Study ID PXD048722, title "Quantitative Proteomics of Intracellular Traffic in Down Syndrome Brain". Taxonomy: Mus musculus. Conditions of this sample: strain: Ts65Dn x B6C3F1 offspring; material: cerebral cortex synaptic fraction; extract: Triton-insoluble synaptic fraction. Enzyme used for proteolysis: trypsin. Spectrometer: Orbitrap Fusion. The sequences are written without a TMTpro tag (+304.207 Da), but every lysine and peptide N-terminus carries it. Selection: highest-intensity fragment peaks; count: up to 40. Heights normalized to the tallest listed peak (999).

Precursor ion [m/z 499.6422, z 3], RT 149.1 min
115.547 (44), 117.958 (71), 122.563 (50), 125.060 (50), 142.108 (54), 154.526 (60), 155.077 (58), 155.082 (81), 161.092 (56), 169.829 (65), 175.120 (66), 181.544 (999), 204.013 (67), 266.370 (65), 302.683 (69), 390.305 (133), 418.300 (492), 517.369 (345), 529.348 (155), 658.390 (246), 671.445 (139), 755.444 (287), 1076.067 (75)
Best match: IVPGAPELLQR
Probability: 0.99
Modifications: only the fixed ones
Formula: C62[13C]7H118N16[15N]2O18
Monoisotopic mass: 1495.9047 Da
Matched intensity: 52%
Bonds covered: 7 of 10
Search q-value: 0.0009
Protein match: Chronophin (Pdxp, P60487)
Protein's organism: Mus musculus
Observed mass: 1495.905 Da
Peak labels: 175.120 -> y1 | 529.348 -> y4 | 658.390 -> y5 | 755.444 -> y6 | 418.300 -> b1 | 517.369 -> b2 | 671.445 -> b4 | 390.305 -> a1 | 155.082 -> int PG